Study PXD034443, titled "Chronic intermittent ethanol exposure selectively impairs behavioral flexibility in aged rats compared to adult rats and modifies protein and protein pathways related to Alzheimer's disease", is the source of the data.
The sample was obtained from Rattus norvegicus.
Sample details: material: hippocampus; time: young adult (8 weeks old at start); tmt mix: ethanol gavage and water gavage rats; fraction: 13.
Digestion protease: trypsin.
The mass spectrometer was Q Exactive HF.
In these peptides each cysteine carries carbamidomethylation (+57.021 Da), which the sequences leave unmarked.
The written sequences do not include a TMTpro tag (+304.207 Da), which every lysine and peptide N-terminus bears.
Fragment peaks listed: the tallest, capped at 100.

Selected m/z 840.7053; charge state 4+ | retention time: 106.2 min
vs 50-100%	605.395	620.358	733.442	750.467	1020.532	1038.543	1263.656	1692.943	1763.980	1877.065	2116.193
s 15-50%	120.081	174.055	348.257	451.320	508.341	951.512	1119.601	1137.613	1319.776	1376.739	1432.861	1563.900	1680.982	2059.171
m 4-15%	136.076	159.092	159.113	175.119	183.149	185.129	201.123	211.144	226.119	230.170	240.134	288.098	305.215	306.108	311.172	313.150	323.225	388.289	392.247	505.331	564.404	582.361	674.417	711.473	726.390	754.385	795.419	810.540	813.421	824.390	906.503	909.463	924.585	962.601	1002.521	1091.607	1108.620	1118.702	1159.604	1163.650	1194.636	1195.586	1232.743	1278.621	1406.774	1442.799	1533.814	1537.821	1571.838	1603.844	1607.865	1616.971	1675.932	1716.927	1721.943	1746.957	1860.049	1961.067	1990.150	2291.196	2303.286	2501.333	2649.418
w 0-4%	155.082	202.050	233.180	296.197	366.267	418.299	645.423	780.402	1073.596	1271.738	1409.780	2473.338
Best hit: SIDIW[+31.9898]SVGCILAEM[+15.9949]LSNRPIFPGK
Match confidence: probable, 90%
Mods: dioxidation on W5 and oxidation on M14 | Explained intensity: 39% | Bonds covered: 16 of 23 | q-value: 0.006 | Residues the ladder does not order: C9-M14, P19-F21
Ions assigned:
ion	m/z
y1	451.320
y2	508.341
y3	605.395
y6	962.601
y7	1118.702
y8	1232.743
y9	1319.776
y10	1432.861
b1	392.247
b2	505.331
b3	620.358
b4	733.442
b5	951.512
b6	1038.543
b7	1137.613
b8	1194.636
b6-H2O	1020.532
b7-H2O	1119.601
imm(F)	120.081
imm(W)	159.092
intact tag	305.215